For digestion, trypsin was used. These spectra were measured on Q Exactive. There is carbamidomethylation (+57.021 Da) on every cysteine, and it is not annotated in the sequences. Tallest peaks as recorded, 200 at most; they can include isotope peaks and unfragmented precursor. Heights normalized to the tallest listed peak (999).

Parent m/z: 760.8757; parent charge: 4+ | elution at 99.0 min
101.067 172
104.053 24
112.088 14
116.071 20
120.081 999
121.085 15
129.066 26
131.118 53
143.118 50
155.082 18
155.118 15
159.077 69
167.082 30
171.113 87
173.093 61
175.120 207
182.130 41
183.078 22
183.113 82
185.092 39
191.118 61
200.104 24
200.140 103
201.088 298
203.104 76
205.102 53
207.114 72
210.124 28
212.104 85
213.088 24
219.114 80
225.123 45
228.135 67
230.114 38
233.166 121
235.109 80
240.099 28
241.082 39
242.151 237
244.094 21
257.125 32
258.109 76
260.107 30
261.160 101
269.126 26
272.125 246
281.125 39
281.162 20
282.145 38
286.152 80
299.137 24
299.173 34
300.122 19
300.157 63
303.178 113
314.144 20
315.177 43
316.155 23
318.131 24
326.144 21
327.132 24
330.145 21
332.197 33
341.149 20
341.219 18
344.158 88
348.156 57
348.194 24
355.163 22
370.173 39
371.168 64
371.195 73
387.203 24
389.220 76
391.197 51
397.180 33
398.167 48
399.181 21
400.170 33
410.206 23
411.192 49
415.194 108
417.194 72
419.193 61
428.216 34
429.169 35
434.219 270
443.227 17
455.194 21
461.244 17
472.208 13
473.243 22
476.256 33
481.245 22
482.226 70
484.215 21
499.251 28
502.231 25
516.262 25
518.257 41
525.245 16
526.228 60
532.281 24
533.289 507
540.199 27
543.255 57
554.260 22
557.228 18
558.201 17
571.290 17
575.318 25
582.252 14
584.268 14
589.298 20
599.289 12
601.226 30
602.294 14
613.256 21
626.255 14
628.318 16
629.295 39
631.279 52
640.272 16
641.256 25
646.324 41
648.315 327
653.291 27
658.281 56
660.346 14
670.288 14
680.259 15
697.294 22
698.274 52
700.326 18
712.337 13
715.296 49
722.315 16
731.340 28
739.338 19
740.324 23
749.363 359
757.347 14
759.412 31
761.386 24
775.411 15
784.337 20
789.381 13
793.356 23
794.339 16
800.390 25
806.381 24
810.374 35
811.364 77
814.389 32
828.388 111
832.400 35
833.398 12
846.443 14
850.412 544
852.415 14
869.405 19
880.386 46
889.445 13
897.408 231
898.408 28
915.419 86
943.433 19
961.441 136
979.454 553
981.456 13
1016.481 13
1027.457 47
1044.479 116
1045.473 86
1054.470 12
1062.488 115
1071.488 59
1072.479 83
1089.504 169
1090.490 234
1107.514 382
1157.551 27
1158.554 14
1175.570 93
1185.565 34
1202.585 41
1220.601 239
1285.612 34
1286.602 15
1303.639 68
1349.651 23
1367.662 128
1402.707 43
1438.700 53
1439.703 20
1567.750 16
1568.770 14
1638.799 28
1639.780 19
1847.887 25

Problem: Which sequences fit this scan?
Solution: ASANAQDGISFIQVAEAFLQETTDVMQR
Certainty: firm, 99%

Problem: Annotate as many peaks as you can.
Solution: 175.120: y1, 303.178: y2, 434.219: y3, 533.289: y4, 648.315: y5, 749.363: y6, 850.412: y7, 979.454: y8, 1107.514: y9, 554.260: y9++, 1220.601: y10, 1367.662: y11, 1438.700: y12, 1567.750: y13, 159.077: b2, 230.114: b3, 344.158: b4, 415.194: b5, 543.255: b6, 658.281: b7, 715.296: b8, 828.388: b9, 915.419: b10, 1062.488: b11, 1175.570: b12, 1303.639: b13, 1402.707: b14, 286.152: y2-NH3, 417.194: y3-NH3, 516.262: y4-NH3, 832.400: y7-H2O, 961.441: y8-H2O, 1089.504: y9-H2O, 1090.490: y9-NH3, 1202.585: y10-H2O, 602.294: y10-NH3++, 1349.651: y11-H2O, 1847.887: y16-H2O, 212.104: b3-H2O, 326.144: b4-H2O, 327.132: b4-NH3, 397.180: b5-H2O, 398.167: b5-NH3, 525.245: b6-H2O, 526.228: b6-NH3, 640.272: b7-H2O, 641.256: b7-NH3, 697.294: b8-H2O, 698.274: b8-NH3, 810.374: b9-H2O, 811.364: b9-NH3, 897.408: b10-H2O, 1044.479: b11-H2O, 1157.551: b12-H2O, 1285.612: b13-H2O, 800.390: a9, 143.118: int. GI-CO, 171.113: int. GI, 173.093: int. AE-CO, 183.078: int. AE-H2O, 185.092: int. TT-H2O, 191.118: int. AF-CO, 200.104: int. AQ, 200.140: int. QV-CO, 201.088: int. AE, 203.104: int. TT, 207.114: int. SF-CO, 219.114: int. AF, 228.135: int. QV, 233.166: int. FI-CO, 235.109: int. SF, 240.099: int. QE-H2O, 242.151: int. IQ, 244.094: int. QD, 257.125: int. ANA, 258.109: int. QE, 260.107: int. MQ, 261.160: int. FI, 272.125: int. AEA, 282.145: int. VAE-H2O, 299.173: int. QVA, 300.122: int. TTD-H2O, 300.157: int. VAE, 318.131: int. TTD, 330.145: int. EAF-H2O, 332.197: int. AFL, 341.219: int. IQV, 348.156: int. EAF, 348.194: int. ISF, 371.195: int. LQE, 389.220: int. FIQ, 419.193: int. AEAF, 428.216: int. QVAE, 461.244: int. EAFL, 104.053: imm M, 112.088: imm R-NH3, 120.081: imm F, 121.085: imm F 13C, 833.398: y7-H2O 13C, 898.408: b10-H2O 13C, 1158.554: b12-H2O 13C, 1439.703: y12 13C